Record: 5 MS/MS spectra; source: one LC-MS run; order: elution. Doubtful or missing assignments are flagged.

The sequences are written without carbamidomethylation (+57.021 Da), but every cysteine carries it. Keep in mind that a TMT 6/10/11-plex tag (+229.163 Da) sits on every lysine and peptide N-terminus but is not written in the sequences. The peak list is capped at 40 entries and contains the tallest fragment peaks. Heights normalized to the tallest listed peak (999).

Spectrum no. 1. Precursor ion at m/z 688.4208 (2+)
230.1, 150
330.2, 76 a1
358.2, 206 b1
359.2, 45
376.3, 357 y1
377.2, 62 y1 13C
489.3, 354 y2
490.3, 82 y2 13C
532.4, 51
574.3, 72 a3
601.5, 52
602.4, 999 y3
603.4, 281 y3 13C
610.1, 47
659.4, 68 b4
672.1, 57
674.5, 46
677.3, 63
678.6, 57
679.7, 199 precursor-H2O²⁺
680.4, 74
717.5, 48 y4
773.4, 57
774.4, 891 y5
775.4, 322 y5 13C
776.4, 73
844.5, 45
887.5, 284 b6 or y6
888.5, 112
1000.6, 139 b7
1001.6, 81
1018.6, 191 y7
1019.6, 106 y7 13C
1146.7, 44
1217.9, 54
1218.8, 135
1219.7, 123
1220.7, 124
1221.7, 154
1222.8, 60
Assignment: QMLGDLIK
Match probability: 0.99
Elemental formula: C56[13C]8H112N12[15N]2O16S
Organism: Homo sapiens
Order not shown by the fragments: M2-L3

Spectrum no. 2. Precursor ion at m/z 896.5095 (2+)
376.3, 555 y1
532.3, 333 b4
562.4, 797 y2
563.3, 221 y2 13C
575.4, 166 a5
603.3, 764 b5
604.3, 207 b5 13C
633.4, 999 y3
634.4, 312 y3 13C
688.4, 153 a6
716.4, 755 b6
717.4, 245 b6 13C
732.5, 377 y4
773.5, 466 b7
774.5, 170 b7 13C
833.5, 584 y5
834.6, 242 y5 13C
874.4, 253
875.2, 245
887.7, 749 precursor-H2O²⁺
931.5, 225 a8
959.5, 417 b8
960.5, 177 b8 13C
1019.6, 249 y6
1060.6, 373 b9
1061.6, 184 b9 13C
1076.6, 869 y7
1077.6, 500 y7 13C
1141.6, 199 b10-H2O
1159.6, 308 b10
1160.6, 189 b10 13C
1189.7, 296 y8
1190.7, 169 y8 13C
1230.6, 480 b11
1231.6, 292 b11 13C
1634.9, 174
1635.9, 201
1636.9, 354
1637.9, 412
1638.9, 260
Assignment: GSGTALGWTVAWK
Match probability: 0.99
Elemental formula: C78[13C]8H132N18[15N]2O21
Organism: Streptomyces avidinii
Order not shown by the fragments: G1-T4

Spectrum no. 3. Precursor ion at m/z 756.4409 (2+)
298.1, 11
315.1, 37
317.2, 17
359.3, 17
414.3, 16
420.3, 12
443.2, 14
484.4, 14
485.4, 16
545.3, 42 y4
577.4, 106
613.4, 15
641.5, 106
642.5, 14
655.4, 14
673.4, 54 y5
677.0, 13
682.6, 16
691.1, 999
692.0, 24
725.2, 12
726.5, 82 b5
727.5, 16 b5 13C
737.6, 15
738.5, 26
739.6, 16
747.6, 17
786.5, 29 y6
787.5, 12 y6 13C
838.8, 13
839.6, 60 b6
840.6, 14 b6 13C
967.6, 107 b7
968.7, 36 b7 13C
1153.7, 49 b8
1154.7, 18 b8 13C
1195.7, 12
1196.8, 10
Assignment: SPAQILQWQVL
Match probability: 0.99
Elemental formula: C68[13C]4H115N16[15N]O18
Organism: Bos taurus
Order not shown by the fragments: S1-I5, Q9-L11

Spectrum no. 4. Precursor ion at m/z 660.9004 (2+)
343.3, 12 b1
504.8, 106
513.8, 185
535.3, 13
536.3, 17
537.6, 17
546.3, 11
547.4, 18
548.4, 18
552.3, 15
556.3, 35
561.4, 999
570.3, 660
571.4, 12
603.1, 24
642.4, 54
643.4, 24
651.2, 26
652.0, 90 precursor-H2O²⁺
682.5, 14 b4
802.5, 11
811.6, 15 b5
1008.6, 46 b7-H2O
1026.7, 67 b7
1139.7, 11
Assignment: LIILENTIY
Match probability: 0.90
Elemental formula: C60[13C]4H106N11[15N]O17
Organism: Homo sapiens
Order not shown by the fragments: N6-T7, I8-Y9

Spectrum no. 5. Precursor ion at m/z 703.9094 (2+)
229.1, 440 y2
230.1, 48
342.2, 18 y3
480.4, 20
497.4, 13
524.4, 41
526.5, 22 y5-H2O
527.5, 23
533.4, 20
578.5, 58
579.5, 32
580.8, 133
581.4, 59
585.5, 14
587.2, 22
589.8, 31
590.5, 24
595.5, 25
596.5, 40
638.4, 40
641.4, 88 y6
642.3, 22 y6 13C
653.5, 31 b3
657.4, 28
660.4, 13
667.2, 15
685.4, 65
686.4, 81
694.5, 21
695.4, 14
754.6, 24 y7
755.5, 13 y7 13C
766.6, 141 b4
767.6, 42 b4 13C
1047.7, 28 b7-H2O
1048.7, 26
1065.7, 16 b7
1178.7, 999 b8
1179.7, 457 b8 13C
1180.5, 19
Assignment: YFILPDSLPL
Match probability: 0.65

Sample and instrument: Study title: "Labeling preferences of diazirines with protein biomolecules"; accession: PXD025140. Source species: Homo sapiens. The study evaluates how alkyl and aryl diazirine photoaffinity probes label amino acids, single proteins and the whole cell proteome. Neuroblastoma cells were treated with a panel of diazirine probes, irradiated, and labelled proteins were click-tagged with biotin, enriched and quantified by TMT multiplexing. The digestion used trypsin. Instrument used: Orbitrap Fusion. Fragmentation used: CID. The fragment scans are low resolution (about ±0.5 m/z).